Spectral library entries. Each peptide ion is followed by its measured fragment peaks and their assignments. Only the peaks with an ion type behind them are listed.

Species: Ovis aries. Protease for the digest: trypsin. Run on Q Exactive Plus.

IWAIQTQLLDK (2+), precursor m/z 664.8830
101.071 : 367 "immonium Q"
129.102 : 231 "y1-H2O"
130.086 : 120 "y1-NH3"
147.113 : 253 "y1"
159.091 : 1000 "immonium W"
262.140 : 114 "y2"
272.176 : 456 "a2"
300.171 : 464 "b2"
371.208 : 216 "b3"
375.225 : 100 "y3"
488.308 : 134 "y4"
695.393 : 132 "b6-H2O"
717.417 : 244 "y6"
828.447 : 115 "y7-NH3"
845.474 : 199 "y7"
958.552 : 191 "y8"
1029.593 : 370 "y9"
Probability: 0.99

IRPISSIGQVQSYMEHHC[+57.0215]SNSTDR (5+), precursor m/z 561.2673
201.124 : 114 "IS internal"
202.082 : 126 "SN internal"
223.107 : 90 "SY-CO internal"
228.134 : 119 "QV internal"
251.103 : 62 "SY internal"
253.165 : 211 "b2-NH3"
270.192 : 184 "b2"
285.156 : 95 "GQV internal"
318.694 : 73 "b6-H2O++"
452.334 : 104 "a4"
480.329 : 223 "b4"
488.698 : 133 "y8++"
549.352 : 203 "b5-H2O"
557.228 : 211 "y9++"
567.362 : 166 "b5"
592.268 : 72 "y5"
621.745 : 86 "y10++"
626.397 : 337 "a6"
636.382 : 525 "b6-H2O"
654.393 : 1000 "b6"
679.300 : 213 "y6"
687.269 : 189 "y11++"
739.481 : 147 "a7"
767.477 : 126 "b7"
768.802 : 175 "y12++"
812.317 : 480 "y13++"
839.330 : 493 "y7"
867.339 : 99 "y14-H2O++"
867.835 : 365 "y14-NH3++"
876.342 : 129 "y14++"
925.876 : 208 "y15++"
952.563 : 90 "b9"
976.390 : 519 "y8"
1113.445 : 173 "y9"
1242.498 : 106 "y10"
1373.534 : 66 "y11"
Probability: 0.99

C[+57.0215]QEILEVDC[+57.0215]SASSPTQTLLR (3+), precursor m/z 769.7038
159.076 : 38 "SA internal"
175.119 : 164 "y1"
215.103 : 99 "VD internal"
215.138 : 43 "TL internal"
243.133 : 92 "EI internal"
248.069 : 35 "C[+57.0215]S internal"
272.070 : 46 "b2-NH3"
276.065 : 58 "DC[+57.0215] internal"
288.202 : 63 "y2"
289.096 : 340 "b2"
326.135 : 63 "EVD-H2O internal"
344.147 : 39 "EVD internal"
401.110 : 52 "b3-NH3"
401.288 : 46 "y3"
414.751 : 105 "y7++"
418.139 : 394 "b3"
502.335 : 102 "y4"
503.229 : 59 "a4"
513.213 : 43 "b4-H2O"
514.195 : 58 "b4-NH3"
531.223 : 378 "b4"
630.392 : 105 "y5"
644.307 : 209 "b5"
731.443 : 152 "y6"
755.342 : 44 "b6-H2O"
756.323 : 53 "b6-NH3"
773.349 : 456 "b6"
810.483 : 45 "y7-H2O"
828.494 : 1000 "y7"
872.417 : 123 "b7"
915.525 : 446 "y8"
984.546 : 45 "y9-H2O"
987.445 : 56 "b8"
1002.557 : 761 "y9"
1073.595 : 258 "y10"
1160.627 : 183 "y11"
1320.656 : 72 "y12"
1435.684 : 49 "y13"
Probability: 0.99